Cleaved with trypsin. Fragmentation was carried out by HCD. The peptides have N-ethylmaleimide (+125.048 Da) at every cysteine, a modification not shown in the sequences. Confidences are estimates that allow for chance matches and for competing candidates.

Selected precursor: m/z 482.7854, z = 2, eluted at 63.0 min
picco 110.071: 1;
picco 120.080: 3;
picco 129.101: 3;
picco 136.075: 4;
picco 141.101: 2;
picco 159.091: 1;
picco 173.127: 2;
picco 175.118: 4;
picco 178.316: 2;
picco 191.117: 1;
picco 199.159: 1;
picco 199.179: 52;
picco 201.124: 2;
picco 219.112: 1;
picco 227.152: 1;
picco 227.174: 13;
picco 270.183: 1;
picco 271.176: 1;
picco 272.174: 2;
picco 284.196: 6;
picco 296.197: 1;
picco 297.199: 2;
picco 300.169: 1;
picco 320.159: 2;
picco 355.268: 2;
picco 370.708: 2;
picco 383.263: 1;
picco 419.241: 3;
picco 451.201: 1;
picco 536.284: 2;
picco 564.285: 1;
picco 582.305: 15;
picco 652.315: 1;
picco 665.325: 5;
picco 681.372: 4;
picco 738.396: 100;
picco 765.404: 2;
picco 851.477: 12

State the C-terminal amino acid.
R, arginine.

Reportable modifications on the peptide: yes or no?
No, none to report.

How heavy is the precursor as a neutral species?
The m/z less the proton mass (1.00728), all multiplied by 2, is 963.556 Da.

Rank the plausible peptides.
{"IIGVYMIR": "almost certain"}

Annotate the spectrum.
y1 at 175.118, y3 at 419.241, y4 at 582.305, y5 at 681.372, y6 at 738.396, y7 at 851.477, b2 at 227.174, b3 at 284.196, b4 at 383.263, y2-NH3 at 271.176, a2 at 199.179, a4 at 355.268, internal-GVY at 320.159, internal-GVYM at 451.201, Imm-Y at 136.075

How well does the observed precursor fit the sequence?
The mass error is -1.4 ppm, as the calculated m/z is 482.7861.

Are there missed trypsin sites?
Zero missed sites.